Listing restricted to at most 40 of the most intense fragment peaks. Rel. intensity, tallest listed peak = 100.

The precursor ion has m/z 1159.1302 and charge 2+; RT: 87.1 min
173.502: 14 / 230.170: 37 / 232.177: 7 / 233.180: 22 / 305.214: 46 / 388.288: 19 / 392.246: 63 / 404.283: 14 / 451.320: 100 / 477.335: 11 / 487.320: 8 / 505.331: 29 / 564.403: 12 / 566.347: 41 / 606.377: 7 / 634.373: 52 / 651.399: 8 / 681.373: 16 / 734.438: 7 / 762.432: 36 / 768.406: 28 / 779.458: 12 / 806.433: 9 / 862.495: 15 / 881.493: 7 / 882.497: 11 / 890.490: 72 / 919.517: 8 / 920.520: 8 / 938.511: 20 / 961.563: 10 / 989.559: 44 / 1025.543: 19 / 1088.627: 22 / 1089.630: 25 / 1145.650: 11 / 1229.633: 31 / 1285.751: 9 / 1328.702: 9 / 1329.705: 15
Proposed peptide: (tmtpro)-SIEQQVVGFSGLSDDK(tmtpro) [near certain]
Error: +0.0 ppm; Matched intensity: 78%; Bond coverage: 15 of 15; Source protein: BAG family molecular chaperone regulator 5 (Bag5, Q5QJC9)
Fragment ions:
451.320 y1
566.347 y2
681.373 y3
768.406 y4
881.493 y5
938.511 y6
1025.543 y7
1229.633 y9
1328.702 y10
392.246 b1
505.331 b2
634.373 b3
762.432 b4
890.490 b5
989.559 b6
1088.627 b7
1145.650 b8
487.320 b2-H2O
477.335 a2
606.377 a3
734.438 a4
862.495 a5
961.563 a6
305.214 cleaved tag
1089.630 b7 isotope

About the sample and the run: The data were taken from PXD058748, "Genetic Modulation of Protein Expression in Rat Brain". Source organism: Rattus norvegicus. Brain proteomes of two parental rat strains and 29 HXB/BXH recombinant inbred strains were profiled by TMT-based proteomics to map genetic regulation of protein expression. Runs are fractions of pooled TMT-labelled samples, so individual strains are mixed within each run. Proteolytic enzyme: trypsin. Which instrument and fragmentation? Orbitrap Fusion and HCD.